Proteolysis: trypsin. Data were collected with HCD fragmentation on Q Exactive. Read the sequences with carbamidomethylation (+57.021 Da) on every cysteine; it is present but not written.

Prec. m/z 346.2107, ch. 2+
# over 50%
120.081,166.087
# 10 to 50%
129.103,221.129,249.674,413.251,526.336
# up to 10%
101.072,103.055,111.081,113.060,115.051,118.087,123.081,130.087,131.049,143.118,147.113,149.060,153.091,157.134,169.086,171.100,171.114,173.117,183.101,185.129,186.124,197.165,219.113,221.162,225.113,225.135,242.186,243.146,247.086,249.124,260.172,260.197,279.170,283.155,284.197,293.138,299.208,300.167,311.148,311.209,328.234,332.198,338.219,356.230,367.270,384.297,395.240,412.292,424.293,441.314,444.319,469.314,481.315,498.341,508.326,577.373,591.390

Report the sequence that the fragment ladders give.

A precursor at m/z 346.2107 with charge 2+ means a neutral mass of 690.407 Da.

y fragments, read from the C-terminus, starting with one water and one proton (19.018):
y1 166.087: +147.069 = F
y2 279.170: +113.083 = L/I
y? 577.373: +298.203 = unidentified residues
Taking the last y ion from MH+ leaves 114.04 = a gap consistent with N, or G + G

b ladder as read from the N-terminus, with a proton (1.007) as the base:
b? 115.051: +114.044 = a gap consistent with N, or G + G
b? 243.146: +128.095 = K
b? 356.230: +113.084 = L/I
b? 413.251: +57.021 = G
b? 526.336: +113.085 = L/I
Between the last b ion and the whole peptide (MH+ - H2O): 147.07 = F

Together the steps give <114.044>KLGLF, with each open stretch written as its mass. Read L as L or I.

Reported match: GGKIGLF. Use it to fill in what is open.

- GG: calculated 114.043, observed 114.044
Its calculated mass is 690.406 Da, and the precursor gives 690.407.

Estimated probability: 0.90
Fragment assignments: 115.051 [b2], 120.081 [imm. F], 143.118 [int(IG-CO)], 166.087 [y1], 171.114 [int(IG)], 186.124 [int(GK)], 225.135 [b3-H2O], 242.186 [int(KI)], 243.146 [b3], 279.170 [y2], 284.197 [int(IGL)], 299.208 [int(GKI)], 328.234 [a4], 338.219 [b4-H2O], 356.230 [b4], 395.240 [b5-H2O], 412.292 [int(KIGL)], 413.251 [b5], 498.341 [a6], 508.326 [b6-H2O], 526.336 [b6], 577.373 [y5]